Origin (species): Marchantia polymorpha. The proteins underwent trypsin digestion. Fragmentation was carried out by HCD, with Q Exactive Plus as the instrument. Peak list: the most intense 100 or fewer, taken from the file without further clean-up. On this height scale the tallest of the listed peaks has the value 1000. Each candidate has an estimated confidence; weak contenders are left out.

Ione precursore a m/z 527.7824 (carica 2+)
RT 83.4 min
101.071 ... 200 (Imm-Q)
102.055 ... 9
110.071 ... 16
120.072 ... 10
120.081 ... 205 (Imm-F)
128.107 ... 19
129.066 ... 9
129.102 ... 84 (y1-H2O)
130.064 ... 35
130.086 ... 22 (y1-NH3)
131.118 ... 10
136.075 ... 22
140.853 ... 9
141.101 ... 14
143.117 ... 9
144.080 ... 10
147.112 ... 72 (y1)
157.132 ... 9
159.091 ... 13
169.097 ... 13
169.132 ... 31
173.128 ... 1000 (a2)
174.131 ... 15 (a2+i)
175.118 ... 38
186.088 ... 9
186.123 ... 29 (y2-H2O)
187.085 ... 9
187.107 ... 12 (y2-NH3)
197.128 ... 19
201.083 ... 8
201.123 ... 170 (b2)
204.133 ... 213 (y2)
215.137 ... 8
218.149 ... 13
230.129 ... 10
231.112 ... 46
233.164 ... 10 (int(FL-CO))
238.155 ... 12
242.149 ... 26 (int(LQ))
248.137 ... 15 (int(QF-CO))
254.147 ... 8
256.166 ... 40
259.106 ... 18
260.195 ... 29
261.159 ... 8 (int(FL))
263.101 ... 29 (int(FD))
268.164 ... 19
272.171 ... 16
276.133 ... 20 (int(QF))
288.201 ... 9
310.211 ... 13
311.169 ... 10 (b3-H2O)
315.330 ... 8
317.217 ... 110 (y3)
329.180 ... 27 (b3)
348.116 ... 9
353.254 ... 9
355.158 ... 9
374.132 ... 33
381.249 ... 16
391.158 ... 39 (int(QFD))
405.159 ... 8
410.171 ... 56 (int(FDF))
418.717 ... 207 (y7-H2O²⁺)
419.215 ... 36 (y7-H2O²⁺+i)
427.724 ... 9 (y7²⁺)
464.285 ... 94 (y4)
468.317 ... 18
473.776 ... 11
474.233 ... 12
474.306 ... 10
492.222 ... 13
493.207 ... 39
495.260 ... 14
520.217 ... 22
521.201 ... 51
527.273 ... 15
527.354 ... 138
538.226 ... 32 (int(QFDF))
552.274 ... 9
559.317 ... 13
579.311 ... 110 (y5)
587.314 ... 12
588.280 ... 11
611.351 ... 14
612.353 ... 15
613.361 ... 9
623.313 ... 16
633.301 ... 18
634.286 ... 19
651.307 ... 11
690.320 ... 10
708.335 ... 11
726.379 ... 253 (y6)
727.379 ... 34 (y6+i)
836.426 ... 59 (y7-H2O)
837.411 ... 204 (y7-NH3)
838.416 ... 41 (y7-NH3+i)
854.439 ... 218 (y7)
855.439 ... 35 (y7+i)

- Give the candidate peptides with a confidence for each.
  SLQFDFLGK [almost certain, 99%]